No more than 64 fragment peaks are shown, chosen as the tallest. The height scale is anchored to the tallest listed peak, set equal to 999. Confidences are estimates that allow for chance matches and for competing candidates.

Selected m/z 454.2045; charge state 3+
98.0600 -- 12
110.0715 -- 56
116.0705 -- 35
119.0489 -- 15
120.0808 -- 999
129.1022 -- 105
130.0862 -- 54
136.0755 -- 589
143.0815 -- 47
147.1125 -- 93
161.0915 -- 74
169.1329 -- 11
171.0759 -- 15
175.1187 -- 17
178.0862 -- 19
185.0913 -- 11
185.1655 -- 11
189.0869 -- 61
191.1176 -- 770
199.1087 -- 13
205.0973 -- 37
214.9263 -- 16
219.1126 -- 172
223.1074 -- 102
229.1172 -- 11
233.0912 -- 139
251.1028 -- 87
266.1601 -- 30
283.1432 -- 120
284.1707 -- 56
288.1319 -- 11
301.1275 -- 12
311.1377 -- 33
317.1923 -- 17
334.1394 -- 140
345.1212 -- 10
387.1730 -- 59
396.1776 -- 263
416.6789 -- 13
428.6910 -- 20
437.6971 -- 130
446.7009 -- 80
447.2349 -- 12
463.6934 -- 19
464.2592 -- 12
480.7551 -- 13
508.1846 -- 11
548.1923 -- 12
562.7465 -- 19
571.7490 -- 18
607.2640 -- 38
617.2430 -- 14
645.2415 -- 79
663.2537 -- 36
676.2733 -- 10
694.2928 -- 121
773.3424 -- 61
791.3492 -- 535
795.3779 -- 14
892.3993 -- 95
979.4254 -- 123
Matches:
1) AFYSTPSC(+57.02)YHK - confident, 99%
Intensity explained: 90%
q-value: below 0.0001
Measured neutral mass: 1359.592 Da
Order not shown by the fragments: A1-F2
Explained peaks: H immonium 110.0715, F immonium 120.0808, y(1)-H2O 129.1022, y(1)-NH3 130.0862, Y immonium 136.0755, y(1) 147.1125, int. ST-CO 161.0915, int. ST-H2O 171.0759, int. PS 185.0913, int. ST 189.0869, a(2) 191.1176, int. TP 199.1087, b(2) 219.1126, int. YS-CO 223.1074, int. YS-H2O 233.0912, int. YS 251.1028, y(2)-H2O 266.1601, int. FY-CO 283.1432, y(2) 284.1707, int. YH 301.1275, int. FY 311.1377, int. PSC(+57.02) 345.1212, y(6)-H2O++ 387.1730, y(6)++ 396.1776, y(7)-H2O++ 437.6971, y(7)++ 446.7009, y(3) 447.2349, int. PSC(+57.02)Y 508.1846, int. SC(+57.02)YH 548.1923, y(9)-H2O++ 562.7465, y(9)++ 571.7490, y(4) 607.2640, int. PSC(+57.02)YH 645.2415, y(5) 694.2928, y(6)-H2O 773.3424, y(6) 791.3492, y(7) 892.3993, y(8) 979.4254

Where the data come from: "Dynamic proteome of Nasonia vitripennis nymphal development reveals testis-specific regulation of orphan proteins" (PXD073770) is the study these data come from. This one is from Nasonia vitripennis. Proteolytic enzyme: trypsin. The data come from Q Exactive HF.